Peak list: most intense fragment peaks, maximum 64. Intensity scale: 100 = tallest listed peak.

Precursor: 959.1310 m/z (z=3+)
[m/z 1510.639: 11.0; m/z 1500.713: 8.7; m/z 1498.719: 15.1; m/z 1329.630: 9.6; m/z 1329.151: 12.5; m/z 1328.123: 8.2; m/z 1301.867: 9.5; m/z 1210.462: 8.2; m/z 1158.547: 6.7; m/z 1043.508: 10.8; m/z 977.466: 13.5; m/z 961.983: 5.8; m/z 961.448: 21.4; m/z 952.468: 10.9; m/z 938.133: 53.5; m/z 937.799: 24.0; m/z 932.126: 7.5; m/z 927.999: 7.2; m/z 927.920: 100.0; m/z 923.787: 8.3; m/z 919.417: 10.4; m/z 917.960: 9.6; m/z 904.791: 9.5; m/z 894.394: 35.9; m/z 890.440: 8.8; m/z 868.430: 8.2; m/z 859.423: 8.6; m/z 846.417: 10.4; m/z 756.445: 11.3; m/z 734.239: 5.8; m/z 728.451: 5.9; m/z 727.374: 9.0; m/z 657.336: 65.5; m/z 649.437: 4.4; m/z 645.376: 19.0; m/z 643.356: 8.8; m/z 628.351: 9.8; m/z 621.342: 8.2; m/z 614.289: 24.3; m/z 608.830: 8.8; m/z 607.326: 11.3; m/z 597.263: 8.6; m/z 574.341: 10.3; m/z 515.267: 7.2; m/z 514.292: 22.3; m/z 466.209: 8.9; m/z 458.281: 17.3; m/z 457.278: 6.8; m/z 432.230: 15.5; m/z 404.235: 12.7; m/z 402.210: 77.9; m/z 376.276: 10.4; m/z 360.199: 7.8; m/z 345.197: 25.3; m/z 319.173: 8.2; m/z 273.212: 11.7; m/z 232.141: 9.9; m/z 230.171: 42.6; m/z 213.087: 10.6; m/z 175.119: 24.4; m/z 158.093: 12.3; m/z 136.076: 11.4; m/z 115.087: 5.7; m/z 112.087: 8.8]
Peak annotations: y1 +R at 175.119; y2 +G at 232.141; y3 +S at 319.173; y4 +M[+15.9949] at 466.209; b1 +[+229.1629]-K[+100.0160] at 458.281; b3 +AN at 643.356; b4 +I at 756.445; b6²⁺ +RD at 514.292; b9²⁺ +NGD at 657.336; b13²⁺ at 868.430; b14²⁺ +V at 917.960; y1-NH3 at 158.093; y4-CH4SO at 402.210; y6-CH4SO at 614.289; y7-CH4SO at 727.374; y8-CH4SO at 890.440; y9-CH4SO at 977.466; y14-CH4SO at 1498.719; b13-H2O²⁺ at 859.423; b15-H2O²⁺ at 952.468; a4 at 728.451; precursor-CH4SO³⁺ at 937.799; imm. R-NH3 at 112.087; imm. Y at 136.076; cleaved tag at 230.171; precursor-CH4SO³⁺ M+1 at 938.133
First choice: [+229.1629]-K[+100.0160]ANIRDNGDGTYTVSYLPDM[+15.9949]SGR
Match confidence: high, 90%
Elemental formula: C118[13C]4H192N33[15N]O44S; Matched intensity: 51%; Bonds covered: 11 of 22; Protein: Filamin-C (Flnc, Q8VHX6); Location: 1588-1610; Taxon: Mus musculus; Observed mass: 2874.371 Da

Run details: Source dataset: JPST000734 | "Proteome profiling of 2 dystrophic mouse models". Sample origin: Mus musculus. Recorded for this sample: strain: C57BL/6 background; material: tibialis anterior muscle; health: mixed: healthy and Duchenne muscular dystrophy models; multiplexed genotypes: wild type, mdx, mdx52 (3 mice each); fraction: IEF fraction 18. Digestion: trypsin. For these measurements the instrument was Q Exactive and fragmentation was done by HCD.